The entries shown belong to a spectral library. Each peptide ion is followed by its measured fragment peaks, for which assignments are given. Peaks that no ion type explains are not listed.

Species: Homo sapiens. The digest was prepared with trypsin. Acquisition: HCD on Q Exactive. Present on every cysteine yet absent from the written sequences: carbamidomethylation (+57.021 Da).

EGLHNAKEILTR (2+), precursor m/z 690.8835
102.055 2 a1
110.071 37 Imm-H
112.087 2 Imm-R-NH3
158.092 2 y1-NH3
175.119 16 y1
187.071 4 b2
223.155 2 int(LH-CO)
251.150 4 int(LH)
252.109 8 int(HN)
258.144 2 int(KE)
259.139 2 y2-NH3
276.167 4 y2
308.171 2 int(GLH)
389.250 7 y3
409.219 10 a4
419.203 12 b4-H2O
437.213 13 b4
472.779 5 y8++
502.333 13 y4
523.261 2 a5
532.795 12 y9-NH3++
533.246 10 b5-H2O
534.235 2 b5-NH3
541.308 57 y9++
551.257 9 b5
594.299 2 a6
597.850 8 y10++
604.281 6 b6-H2O
617.846 2 y11-NH3++
622.291 6 b6
626.362 14 y11++
631.377 15 y5
681.876 100 p-H2O++
732.377 2 b7-H2O
750.386 2 b7
759.470 24 y6
830.507 39 y7
861.423 4 b8-H2O
879.426 2 b8
927.524 13 y8-NH3
944.550 74 y8
974.498 2 b9-H2O
992.515 3 b9
1064.576 2 y9-NH3
1081.609 13 y9
1087.583 2 b10-H2O
1105.600 2 b10
1188.631 2 b11-H2O
1206.641 2 b11
Confidence: 0.99